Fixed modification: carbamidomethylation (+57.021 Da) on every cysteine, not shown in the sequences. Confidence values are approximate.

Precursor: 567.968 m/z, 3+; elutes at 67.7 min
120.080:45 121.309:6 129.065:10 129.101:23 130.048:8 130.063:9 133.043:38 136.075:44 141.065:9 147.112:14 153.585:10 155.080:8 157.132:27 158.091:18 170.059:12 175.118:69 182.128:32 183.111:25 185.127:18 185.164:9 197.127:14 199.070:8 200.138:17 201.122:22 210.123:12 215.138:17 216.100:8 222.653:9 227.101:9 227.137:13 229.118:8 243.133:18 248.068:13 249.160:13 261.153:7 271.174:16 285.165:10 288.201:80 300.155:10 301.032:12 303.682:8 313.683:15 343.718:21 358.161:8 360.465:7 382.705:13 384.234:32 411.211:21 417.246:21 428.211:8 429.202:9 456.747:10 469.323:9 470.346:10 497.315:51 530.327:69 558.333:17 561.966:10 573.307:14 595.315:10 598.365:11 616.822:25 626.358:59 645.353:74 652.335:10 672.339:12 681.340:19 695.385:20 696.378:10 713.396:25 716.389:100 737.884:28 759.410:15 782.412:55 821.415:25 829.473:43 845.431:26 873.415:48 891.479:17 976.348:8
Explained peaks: 133.043 -> imm(C(cam)), 157.132 -> int LA-CO, 158.091 -> y1-NH3, 175.118 -> y1, 185.127 -> int LA, 201.122 -> int DL-CO, 215.138 -> int LE-CO, 229.118 -> int DL, 243.133 -> int LE, 248.068 -> int SC, 249.160 -> b4++, 271.174 -> y2-NH3, 285.165 -> b2, 288.201 -> y2, 300.155 -> int LAD, 313.683 -> b5++, 358.161 -> int DLE, 384.234 -> b3, 417.246 -> y3, 428.211 -> b7-H2O++, 469.323 -> a4, 497.315 -> b4, 530.327 -> y4, 561.966 -> parent-H2O+++, 598.365 -> a5, 626.358 -> b5, 645.353 -> y5, 695.385 -> b6-H2O, 713.396 -> b6, 716.389 -> y6, 829.473 -> y7, 873.415 -> b7
Candidate peptides:
1. RQVLESCLADLELR - very high, 99%
Modified residues: only the fixed ones; Elemental formula: C71H124N22O24S; Calculated mass: 1700.8880 Da; Explained intensity: 56%; Backbone bonds with an ion: 12 of 13; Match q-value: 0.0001; Source protein: CBS domain-containing protein (NITMOv2_1283, A0A0K2G9R5); Species: Nitrospira moscoviensis

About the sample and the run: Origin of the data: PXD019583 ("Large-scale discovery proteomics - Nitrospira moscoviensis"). The sample comes from Nitrospira moscoviensis. The sample: run type: fraction series; strain: M-1; genome: NZ_CP011801.1; material: cells; medium: NOB mineral salts medium with nitrite; setting: membrane bioreactor, steady state; extract: soluble protein fraction, high pH reversed-phase fractionated; fraction: high pH fraction 4. The proteins were cleaved with trypsin. The instrument was Q Exactive.